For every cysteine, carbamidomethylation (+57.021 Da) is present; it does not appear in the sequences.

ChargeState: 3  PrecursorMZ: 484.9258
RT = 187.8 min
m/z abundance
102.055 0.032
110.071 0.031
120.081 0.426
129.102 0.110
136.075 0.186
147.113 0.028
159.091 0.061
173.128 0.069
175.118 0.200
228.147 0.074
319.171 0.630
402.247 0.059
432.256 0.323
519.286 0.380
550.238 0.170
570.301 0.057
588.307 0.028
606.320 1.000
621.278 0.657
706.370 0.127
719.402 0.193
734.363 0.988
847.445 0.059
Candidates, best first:
* MRFDALLSSLGSR, low, 50%
* MRFDALISSLGSR, low, 50%
The I/L forms fit the peaks equally well.
Precursor neutral mass: 1451.756 Da
Peak identities, assuming the first: {"Imm-F": 120.08, "y1": 175.12, "y3": 319.17, "y4": 432.26, "y5": 519.29, "b4": 550.24, "y6-18": 588.31, "y6": 606.32, "b5": 621.28, "a6": 706.37, "y7": 719.40, "b6": 734.36, "b7": 847.45}

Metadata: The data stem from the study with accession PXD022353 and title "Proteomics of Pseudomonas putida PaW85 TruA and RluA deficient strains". Taxonomy: Pseudomonas putida KT2440. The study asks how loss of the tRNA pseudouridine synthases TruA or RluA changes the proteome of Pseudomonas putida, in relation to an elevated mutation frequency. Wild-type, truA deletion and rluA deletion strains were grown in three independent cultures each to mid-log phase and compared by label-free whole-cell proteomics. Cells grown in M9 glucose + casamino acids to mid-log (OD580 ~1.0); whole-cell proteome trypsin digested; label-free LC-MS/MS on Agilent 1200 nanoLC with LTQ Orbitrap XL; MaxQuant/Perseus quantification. Sample conditions: strain: PaW85 (KT2440 isogenic); material: whole cells; genotype: wild type; medium: M9 glucose + casamino acids; time: mid-log phase. The digestion used trypsin. The mass spectrometer used for acquisition was LTQ Orbitrap XL.